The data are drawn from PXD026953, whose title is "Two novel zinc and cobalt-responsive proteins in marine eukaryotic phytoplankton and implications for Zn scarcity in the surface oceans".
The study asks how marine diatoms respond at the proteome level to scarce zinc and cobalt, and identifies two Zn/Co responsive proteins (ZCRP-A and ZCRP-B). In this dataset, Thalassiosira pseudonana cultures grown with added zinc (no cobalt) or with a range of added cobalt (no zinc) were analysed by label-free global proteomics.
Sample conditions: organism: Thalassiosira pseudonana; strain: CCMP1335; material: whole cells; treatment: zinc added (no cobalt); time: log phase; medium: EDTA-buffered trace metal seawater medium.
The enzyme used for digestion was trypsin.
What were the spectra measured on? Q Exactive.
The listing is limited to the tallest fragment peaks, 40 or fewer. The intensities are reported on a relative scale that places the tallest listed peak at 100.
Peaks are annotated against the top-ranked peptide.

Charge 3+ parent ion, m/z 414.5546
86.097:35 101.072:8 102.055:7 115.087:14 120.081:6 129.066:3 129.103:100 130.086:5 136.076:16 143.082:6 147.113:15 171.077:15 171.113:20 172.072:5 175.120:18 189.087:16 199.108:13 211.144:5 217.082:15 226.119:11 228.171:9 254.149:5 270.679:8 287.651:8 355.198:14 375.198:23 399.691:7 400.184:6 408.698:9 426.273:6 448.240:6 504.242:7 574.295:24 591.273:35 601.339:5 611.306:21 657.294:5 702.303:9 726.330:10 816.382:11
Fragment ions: 175.120 y1, 375.198 y3, 504.242 y4, 591.273 y5, 816.382 y7, 408.698 y7++, 228.171 b2, 426.273 b4, 702.303 y6-NH3, 399.691 y7-H2O++, 400.184 y7-NH3++, 211.144 b2-NH3, 101.072 imm Q, 102.055 imm E
Possible identities:
1) VKPTPQSEAER (almost certain)
Formula: C52H88N16O19; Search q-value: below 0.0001